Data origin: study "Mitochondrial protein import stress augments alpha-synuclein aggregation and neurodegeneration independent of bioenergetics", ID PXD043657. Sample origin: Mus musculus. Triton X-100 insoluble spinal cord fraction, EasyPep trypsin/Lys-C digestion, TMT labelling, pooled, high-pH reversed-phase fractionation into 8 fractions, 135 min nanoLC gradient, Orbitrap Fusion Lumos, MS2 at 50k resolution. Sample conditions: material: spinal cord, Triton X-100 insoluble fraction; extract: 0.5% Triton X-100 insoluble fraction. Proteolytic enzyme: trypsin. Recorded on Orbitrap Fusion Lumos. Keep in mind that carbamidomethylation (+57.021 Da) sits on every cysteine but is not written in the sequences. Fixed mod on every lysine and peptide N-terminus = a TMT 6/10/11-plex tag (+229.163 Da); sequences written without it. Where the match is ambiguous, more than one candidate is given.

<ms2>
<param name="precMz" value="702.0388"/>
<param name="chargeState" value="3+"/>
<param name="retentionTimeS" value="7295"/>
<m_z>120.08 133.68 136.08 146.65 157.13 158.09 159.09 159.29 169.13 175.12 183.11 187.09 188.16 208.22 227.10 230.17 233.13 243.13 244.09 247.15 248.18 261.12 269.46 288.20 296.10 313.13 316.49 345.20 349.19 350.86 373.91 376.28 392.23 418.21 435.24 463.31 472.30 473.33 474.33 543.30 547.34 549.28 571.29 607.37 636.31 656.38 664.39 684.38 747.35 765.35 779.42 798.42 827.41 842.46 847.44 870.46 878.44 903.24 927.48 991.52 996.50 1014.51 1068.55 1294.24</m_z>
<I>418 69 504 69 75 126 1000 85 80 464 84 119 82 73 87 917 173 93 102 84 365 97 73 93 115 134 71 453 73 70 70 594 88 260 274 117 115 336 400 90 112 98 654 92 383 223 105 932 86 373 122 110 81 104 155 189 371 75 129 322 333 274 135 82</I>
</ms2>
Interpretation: DPELWGSVLLESNPYR
Assignment confidence: 99%
Modified residues: only the fixed ones | Molecular formula: C93[13C]4H147N22[15N]O29 | Share of listed intensity explained: 64% | Bond coverage: 13 of 15 | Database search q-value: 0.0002 | Precursor neutral mass: 2103.095 Da | Stretches of unproven order: P2-E3, P14-Y15
Ions assigned:
- Y immonium, 136.08
- y1-NH3, 158.09
- W immonium, 159.09
- y1, 175.12
- int. PE, 227.10
- cleaved tag, 230.17
- int. PY-CO, 233.13
- int. EL, 243.13
- int. PY, 261.12
- b1, 345.20
- y3-NH3, 418.21
- y3, 435.24
- a3, 543.30
- y4, 549.28
- b3, 571.29
- y5, 636.31
- a4, 656.38
- b4, 684.38
- y6-H2O, 747.35
- y6, 765.35
- a5, 842.46
- b5, 870.46
- y7, 878.44
- b6, 927.48
- y8, 991.52
- b7-H2O, 996.50
- b7, 1014.51